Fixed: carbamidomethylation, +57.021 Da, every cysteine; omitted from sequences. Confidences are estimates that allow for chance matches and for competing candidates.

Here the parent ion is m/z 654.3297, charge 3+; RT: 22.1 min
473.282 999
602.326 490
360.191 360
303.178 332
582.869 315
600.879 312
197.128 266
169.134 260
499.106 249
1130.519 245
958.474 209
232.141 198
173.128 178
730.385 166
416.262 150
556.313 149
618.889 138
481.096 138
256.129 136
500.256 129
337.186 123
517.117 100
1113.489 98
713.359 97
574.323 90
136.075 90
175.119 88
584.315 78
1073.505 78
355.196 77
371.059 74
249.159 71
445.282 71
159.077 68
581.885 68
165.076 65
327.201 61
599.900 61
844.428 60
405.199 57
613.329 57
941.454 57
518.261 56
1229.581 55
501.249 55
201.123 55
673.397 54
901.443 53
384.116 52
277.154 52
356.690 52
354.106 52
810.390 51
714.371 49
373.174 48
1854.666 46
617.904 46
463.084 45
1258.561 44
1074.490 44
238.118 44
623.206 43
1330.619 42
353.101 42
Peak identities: [(175.119, "y1"), (232.141, "y2"), (303.178, "y3"), (416.262, "y4"), (473.282, "y5"), (602.326, "y6"), (730.385, "y7"), (844.428, "y8"), (901.443, "y9"), (958.474, "y10"), (1073.505, "y11"), (1130.519, "y12"), (1229.581, "y13"), (159.077, "b2"), (256.129, "b3"), (355.196, "b4"), (518.261, "b5"), (584.315, "y6-H2O"), (713.359, "y7-NH3"), (356.690, "y7-H2O++"), (1113.489, "y12-NH3"), (238.118, "b3-H2O"), (337.186, "b4-H2O"), (613.329, "b6-H2O"), (327.201, "a4"), (169.134, "internal PV-CO"), (173.128, "internal TV-CO"), (197.128, "internal PV"), (201.123, "internal TV"), (249.159, "internal YI-CO"), (277.154, "internal YI"), (360.191, "internal PVY"), (373.174, "internal TVGD"), (574.323, "internal PVYIT"), (673.397, "internal PVYITV"), (136.075, "imm Y")]
Top candidate: SAPVYITVGDGGNQEGLAGR
Match confidence: high
Lower-ranked matches: -
Chemical formula: C83H133N25O30
Precursor error: +1.1 ppm
Share of listed intensity explained: 68%
Bonds covered: 17 of 19
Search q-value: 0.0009
Observed mass: 1959.967 Da
Residues whose order the peaks leave open: S1-A2, I6-T7

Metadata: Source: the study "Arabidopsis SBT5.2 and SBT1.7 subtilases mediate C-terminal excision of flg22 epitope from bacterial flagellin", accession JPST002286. Protein digestion was performed with trypsin. The measurements used Q Exactive as the mass spectrometer and HCD for fragmentation.